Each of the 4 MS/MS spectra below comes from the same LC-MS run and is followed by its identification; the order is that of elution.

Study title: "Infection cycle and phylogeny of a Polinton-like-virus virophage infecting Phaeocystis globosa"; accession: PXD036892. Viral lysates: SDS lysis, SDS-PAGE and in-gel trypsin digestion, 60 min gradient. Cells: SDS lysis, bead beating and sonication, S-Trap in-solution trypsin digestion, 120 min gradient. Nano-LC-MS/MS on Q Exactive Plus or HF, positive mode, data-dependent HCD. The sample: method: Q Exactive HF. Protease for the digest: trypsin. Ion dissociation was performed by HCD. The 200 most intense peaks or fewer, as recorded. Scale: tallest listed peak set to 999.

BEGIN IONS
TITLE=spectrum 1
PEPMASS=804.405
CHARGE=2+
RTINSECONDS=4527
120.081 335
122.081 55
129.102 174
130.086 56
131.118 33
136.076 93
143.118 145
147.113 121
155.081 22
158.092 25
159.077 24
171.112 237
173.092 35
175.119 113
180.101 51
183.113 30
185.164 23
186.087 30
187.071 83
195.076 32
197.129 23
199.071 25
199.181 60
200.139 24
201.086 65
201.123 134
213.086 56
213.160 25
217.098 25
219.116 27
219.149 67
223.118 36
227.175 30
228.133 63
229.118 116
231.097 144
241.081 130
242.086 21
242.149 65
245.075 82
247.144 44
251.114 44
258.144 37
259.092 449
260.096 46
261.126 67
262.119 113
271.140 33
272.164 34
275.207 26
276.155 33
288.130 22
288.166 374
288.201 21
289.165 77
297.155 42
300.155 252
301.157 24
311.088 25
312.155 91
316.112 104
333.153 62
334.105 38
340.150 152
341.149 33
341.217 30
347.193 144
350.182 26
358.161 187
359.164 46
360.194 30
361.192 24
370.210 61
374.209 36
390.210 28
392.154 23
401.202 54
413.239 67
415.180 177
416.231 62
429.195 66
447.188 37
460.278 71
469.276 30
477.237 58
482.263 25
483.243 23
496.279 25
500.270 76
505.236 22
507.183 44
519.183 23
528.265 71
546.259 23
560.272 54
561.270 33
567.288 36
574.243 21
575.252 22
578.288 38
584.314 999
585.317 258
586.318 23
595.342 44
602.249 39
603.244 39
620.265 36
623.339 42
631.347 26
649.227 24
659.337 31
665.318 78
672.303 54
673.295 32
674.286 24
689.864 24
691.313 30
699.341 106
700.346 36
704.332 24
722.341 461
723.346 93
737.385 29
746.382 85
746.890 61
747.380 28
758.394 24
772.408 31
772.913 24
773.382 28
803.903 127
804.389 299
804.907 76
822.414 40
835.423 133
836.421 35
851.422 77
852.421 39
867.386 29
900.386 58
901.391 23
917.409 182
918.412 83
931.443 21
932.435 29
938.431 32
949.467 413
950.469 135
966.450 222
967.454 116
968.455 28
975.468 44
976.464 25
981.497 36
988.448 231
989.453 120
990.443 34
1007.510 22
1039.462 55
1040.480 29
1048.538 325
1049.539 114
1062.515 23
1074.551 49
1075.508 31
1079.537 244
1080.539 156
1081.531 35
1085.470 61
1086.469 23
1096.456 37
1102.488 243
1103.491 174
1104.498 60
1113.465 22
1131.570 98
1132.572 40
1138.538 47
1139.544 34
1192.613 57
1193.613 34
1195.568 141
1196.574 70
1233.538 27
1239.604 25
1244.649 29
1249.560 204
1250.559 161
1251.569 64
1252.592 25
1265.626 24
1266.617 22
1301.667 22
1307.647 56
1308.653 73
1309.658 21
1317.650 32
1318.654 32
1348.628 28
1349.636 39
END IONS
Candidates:
1) GEILM[Oxidation]VNIGSTSTGGR - very strong, 99%
Monoisotopic mass: 1606.7985 Da; Bond coverage: 12 of 15
Assignments: 722.341 -> y8, 949.467 -> y10, 1048.538 -> y11, 300.155 -> b3, 1195.568 -> y12, 950.469 -> y10 M+1, 835.423 -> y9, 1049.539 -> y11 M+1, 175.119 -> y1, 1131.570 -> b11, 723.346 -> y8 M+1, 187.071 -> b2, 665.318 -> y7, 1308.653 -> y13, 1196.574 -> y12 M+1, 413.239 -> b4, 477.237 -> y5, 560.272 -> b5, 595.342 -> b6-CH4SO, 1132.572 -> b11 M+1, 578.288 -> y6, 258.144 -> int IGS, 374.209 -> int ILM[Oxidation], 836.421 -> y9 M+1, 561.270 -> b5 M+1, 659.337 -> b6, 772.408 -> precursor-CH4SO 2+, 360.194 -> int LM[Oxidation]V, 932.435 -> y10-NH3, 1244.649 -> y13-CH4SO, 390.210 -> y4, 773.382 -> b7, 631.347 -> a6, 158.092 -> y1-NH3, 496.279 -> b5-CH4SO, 704.332 -> y8-H2O, 159.077 -> a2, 301.157 -> b3 M+1, 772.913 -> precursor-CH4SO 2+ M+1, 1309.658 -> y13 M+1

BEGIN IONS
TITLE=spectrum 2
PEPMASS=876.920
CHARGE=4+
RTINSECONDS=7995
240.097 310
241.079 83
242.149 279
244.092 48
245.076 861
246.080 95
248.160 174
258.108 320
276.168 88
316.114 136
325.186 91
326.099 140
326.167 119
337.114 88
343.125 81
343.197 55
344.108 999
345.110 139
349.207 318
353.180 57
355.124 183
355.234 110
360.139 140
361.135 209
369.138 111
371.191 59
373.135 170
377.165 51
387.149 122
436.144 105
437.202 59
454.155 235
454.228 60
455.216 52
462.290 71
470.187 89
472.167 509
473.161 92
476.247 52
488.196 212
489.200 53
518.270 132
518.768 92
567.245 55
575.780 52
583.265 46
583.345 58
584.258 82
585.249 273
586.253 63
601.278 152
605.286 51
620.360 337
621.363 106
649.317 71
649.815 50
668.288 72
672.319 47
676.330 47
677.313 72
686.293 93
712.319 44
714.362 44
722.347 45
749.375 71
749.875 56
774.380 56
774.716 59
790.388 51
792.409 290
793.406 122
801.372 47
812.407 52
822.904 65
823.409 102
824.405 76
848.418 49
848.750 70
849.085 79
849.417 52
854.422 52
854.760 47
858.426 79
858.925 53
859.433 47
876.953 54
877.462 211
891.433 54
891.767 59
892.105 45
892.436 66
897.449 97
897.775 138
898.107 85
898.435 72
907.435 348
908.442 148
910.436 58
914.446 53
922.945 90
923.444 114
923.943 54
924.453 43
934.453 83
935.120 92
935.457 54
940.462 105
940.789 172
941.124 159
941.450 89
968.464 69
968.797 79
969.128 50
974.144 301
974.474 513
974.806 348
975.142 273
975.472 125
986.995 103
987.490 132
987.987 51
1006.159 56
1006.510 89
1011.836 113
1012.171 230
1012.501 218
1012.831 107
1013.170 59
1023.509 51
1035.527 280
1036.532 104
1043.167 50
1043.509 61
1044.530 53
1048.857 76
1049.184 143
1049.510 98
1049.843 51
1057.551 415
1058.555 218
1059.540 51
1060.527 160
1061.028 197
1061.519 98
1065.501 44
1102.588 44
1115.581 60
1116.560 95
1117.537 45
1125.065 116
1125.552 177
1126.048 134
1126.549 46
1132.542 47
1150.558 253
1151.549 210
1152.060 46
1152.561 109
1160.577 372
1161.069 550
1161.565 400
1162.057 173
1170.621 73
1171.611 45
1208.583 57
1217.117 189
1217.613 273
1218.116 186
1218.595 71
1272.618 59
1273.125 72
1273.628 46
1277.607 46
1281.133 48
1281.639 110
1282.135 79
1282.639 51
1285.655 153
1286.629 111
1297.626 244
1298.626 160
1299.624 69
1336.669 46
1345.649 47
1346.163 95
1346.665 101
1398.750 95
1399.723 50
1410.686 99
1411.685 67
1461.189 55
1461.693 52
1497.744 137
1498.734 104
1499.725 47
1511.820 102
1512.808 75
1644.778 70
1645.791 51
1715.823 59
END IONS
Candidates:
1) [Acetyl]-GDEQLTEEQIAEFKEAFSLFDKDGDGTITTK - very strong, 99%
Monoisotopic mass: 3503.6468 Da; Bond coverage: 25 of 30
Assignments: 344.108 -> b3, 245.076 -> int DE, 974.474 -> y26 3+ M+1, 472.167 -> b4, 1160.577 -> y21 2+, 907.435 -> y9, 974.806 -> y26 3+ M+2, 620.360 -> y6, 258.108 -> int EQ, 349.207 -> y3, 240.097 -> int EQ-H2O, 974.144 -> y26 3+, 792.409 -> y8, 1035.527 -> y10, 242.149 -> int QL, 585.249 -> b5, 1217.613 -> y22 2+ M+1, 975.142 -> y26 3+ M+3, 1150.558 -> y11, 1297.626 -> y12, 454.155 -> b4-H2O, 1012.171 -> y27 3+ M+1, 1012.501 -> y27 3+ M+2, 488.196 -> int TEEQ, 1061.028 -> y19 2+ M+1, 1217.117 -> y22 2+, 1218.116 -> y22 2+ M+2, 355.124 -> int DEQ-H2O, 248.160 -> y2, 940.789 -> y25 3+ M+1, 373.135 -> int DEQ, 1060.527 -> y19 2+, 1298.626 -> y12 M+1, 941.124 -> y25 3+ M+2, 908.442 -> y9 M+1, 326.099 -> b3-H2O, 360.139 -> int TEE, 345.110 -> b3 M+1, 897.775 -> y24 3+ M+1, 1497.744 -> y14, 316.114 -> a3, 518.270 -> y10 2+, 987.490 -> y18 2+ M+1, 387.149 -> int EEQ, 793.406 -> y8 M+1, 1125.065 -> y20 2+, 923.444 -> y17 2+ M+1, 1011.836 -> y27 3+, 369.138 -> int EEQ-H2O, 1281.639 -> y23 2+ M+1, 1012.831 -> y27 3+ M+3, 621.363 -> y6 M+1, 940.462 -> y25 3+, 1036.532 -> y10 M+1, 986.995 -> y18 2+, 823.409 -> y15 2+ M+1, 1410.686 -> y13, 897.449 -> y24 3+, 246.080 -> int DE M+1, 686.293 -> b6, 518.768 -> y10 2+ M+1, 325.186 -> int QLT-H2O, 922.945 -> y17 2+, 276.168 -> int FK, 898.107 -> y24 3+ M+2, 858.426 -> y16 2+, 1282.135 -> y23 2+ M+2, 898.435 -> y24 3+ M+3, 668.288 -> b6-H2O, 1273.125 -> y23-NH3 2+ M+1, 749.375 -> y14 2+, 462.290 -> y4, 649.317 -> y12 2+, 1299.624 -> y12 M+2, 1411.685 -> y13 M+1, 822.904 -> y15 2+, 586.253 -> b5 M+1, 454.228 -> y9 2+, 1272.618 -> y23-NH3 2+, 371.191 -> int EQL, 1715.823 -> y16, 1208.583 -> y22-NH3 2+, 353.180 -> int EQL-H2O, 749.875 -> y14 2+ M+1, 343.197 -> int QLT, 567.245 -> b5-H2O, 923.943 -> y17 2+ M+2, 914.446 -> y17-NH3 2+, 489.200 -> int TEEQ M+1, 858.925 -> y16 2+ M+1, 854.422 -> y23 3+, 476.247 -> int AEFK, 575.780 -> y11 2+, 987.987 -> y18 2+ M+2, 1282.639 -> y23 2+ M+3, 649.815 -> y12 2+ M+1, 1281.133 -> y23 2+, 859.433 -> y16 2+ M+2, 1345.649 -> y24 2+, 1132.542 -> y11-H2O, 854.760 -> y23 3+ M+1, 1336.669 -> y24-H2O 2+, 1273.628 -> y23-NH3 2+ M+2, 924.453 -> y17 2+ M+3

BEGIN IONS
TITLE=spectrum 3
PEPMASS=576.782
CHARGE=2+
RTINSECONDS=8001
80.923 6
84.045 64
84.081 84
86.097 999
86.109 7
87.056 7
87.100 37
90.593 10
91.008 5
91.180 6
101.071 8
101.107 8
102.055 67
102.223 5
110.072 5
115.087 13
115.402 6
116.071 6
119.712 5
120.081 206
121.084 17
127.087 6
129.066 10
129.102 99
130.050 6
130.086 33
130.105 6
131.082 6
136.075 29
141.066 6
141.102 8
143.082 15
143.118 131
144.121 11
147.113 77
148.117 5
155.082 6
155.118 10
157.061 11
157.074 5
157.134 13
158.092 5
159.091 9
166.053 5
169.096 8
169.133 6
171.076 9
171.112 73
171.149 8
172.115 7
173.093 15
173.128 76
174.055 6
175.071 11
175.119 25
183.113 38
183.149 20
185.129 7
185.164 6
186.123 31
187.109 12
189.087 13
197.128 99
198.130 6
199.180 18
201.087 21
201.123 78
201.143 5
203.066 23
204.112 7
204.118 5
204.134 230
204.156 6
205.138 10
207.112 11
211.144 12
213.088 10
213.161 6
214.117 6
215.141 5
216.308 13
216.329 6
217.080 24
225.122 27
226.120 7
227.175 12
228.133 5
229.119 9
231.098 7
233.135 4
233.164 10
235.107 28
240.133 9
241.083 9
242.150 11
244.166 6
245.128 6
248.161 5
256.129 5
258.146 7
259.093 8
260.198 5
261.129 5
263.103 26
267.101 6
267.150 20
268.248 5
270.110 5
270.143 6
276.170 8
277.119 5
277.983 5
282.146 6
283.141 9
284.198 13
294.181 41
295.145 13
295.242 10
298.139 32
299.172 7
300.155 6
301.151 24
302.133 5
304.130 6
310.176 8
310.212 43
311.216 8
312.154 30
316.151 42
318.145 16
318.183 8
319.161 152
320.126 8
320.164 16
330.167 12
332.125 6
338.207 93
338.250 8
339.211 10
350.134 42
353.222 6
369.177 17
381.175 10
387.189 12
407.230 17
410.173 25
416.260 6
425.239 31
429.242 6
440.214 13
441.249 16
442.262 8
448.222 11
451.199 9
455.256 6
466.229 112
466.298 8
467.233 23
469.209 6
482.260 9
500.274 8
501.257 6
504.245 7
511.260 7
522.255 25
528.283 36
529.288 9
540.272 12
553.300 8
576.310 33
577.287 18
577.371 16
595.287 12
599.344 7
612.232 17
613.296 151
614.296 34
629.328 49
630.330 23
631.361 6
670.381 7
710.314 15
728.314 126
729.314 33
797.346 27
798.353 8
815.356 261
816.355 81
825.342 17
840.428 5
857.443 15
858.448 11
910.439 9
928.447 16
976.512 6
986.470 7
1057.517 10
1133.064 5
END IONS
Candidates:
1) [Gln->pyro-Glu]-QLLSDFFDGK - very strong, 99%
Monoisotopic mass: 1151.5499 Da; Bond coverage: 8 of 9
Assignments: 86.097 -> imm. L/I, 815.356 -> y7, 204.134 -> y2, 120.081 -> imm. F, 319.161 -> y3, 613.296 -> y5, 466.229 -> y4, 197.128 -> a2, 129.102 -> y1-H2O, 338.207 -> b3, 84.081 -> imm. K-NH3, 816.355 -> y7 M+1, 201.123 -> int LS, 147.113 -> y1, 173.128 -> int LS-CO, 84.045 -> a1, 310.212 -> a3, 350.134 -> int SDF, 316.151 -> int LSD, 183.113 -> int LS-H2O, 87.100 -> imm. L/I M+1, 614.296 -> y5 M+1, 130.086 -> y1-NH3, 298.139 -> int LSD-H2O, 425.239 -> b4, 186.123 -> y2-H2O, 235.107 -> int DF-CO, 797.346 -> y7-H2O, 225.122 -> b2, 263.103 -> int DF, 522.255 -> b5-H2O, 410.173 -> int DFF, 301.151 -> y3-H2O, 467.233 -> y4 M+1, 203.066 -> int SD, 267.150 -> int FF-CO, 199.180 -> int LL-CO, 407.230 -> b4-H2O, 121.084 -> imm. F M+1, 320.164 -> y3 M+1, 928.447 -> y8, 710.314 -> y6-H2O, 295.145 -> int FF, 187.109 -> y2-NH3, 595.287 -> y5-H2O, 227.175 -> int LL, 175.071 -> int SD-CO, 448.222 -> y4-H2O, 207.112 -> b2-H2O, 339.211 -> b3 M+1, 205.138 -> y2 M+1, 101.107 -> imm. K, 101.071 -> imm. Q, 320.126 -> int FDG, 311.216 -> a3 M+1, 798.353 -> y7-H2O M+1, 198.130 -> a2 M+1, 332.125 -> int SDF-H2O, 130.105 -> y1-H2O M+1, 302.133 -> y3-NH3, 148.117 -> y1 M+1

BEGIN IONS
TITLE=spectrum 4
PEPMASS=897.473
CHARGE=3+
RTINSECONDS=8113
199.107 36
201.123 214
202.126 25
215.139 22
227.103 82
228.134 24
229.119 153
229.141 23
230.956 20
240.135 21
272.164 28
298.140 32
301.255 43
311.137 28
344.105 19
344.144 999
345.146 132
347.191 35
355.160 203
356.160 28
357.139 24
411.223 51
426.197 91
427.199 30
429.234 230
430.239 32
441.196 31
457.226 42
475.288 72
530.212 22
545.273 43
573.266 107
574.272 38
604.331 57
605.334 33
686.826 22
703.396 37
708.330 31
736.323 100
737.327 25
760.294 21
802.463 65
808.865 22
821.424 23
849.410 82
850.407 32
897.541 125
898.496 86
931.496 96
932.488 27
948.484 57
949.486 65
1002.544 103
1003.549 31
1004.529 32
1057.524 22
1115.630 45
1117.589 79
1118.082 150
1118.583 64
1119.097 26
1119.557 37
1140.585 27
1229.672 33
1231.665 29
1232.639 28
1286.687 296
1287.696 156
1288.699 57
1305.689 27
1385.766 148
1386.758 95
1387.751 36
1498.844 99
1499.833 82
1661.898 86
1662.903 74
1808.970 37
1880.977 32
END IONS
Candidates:
1) LDDIPEQAFYLVGNLAEVVEKAEK - very strong, 99%
Monoisotopic mass: 2689.3851 Da; Bond coverage: 18 of 23
Assignments: 344.144 -> b3, 1286.687 -> y12, 429.234 -> a4, 201.123 -> a2, 355.160 -> int PEQ, 1287.696 -> y12 M+1, 229.119 -> b2, 1118.082 -> y20 2+ M+1, 1385.766 -> y13, 345.146 -> b3 M+1, 573.266 -> int PEQAF, 1002.544 -> y9, 1498.844 -> y14, 931.496 -> y8, 1386.758 -> y13 M+1, 426.197 -> int PEQA, 1661.898 -> y15, 227.103 -> int PE, 1117.589 -> y20 2+, 1662.903 -> y15 M+1, 475.288 -> y4, 802.463 -> y7, 1118.583 -> y20 2+ M+2, 604.331 -> y5, 1288.699 -> y12 M+2, 1115.630 -> y10, 457.226 -> b4, 574.272 -> int PEQAF M+1, 703.396 -> y6, 1808.970 -> y16, 199.107 -> int PE-CO, 1387.751 -> y13 M+2, 347.191 -> y3, 605.334 -> y5 M+1, 1229.672 -> y11, 430.239 -> a4 M+1, 1004.529 -> y18 2+, 441.196 -> int DDIP, 1003.549 -> y9 M+1, 427.199 -> int PEQA M+1, 356.160 -> int PEQ M+1, 311.137 -> int FY, 202.126 -> a2 M+1, 228.134 -> int NL, 229.141 -> y4-H2O 2+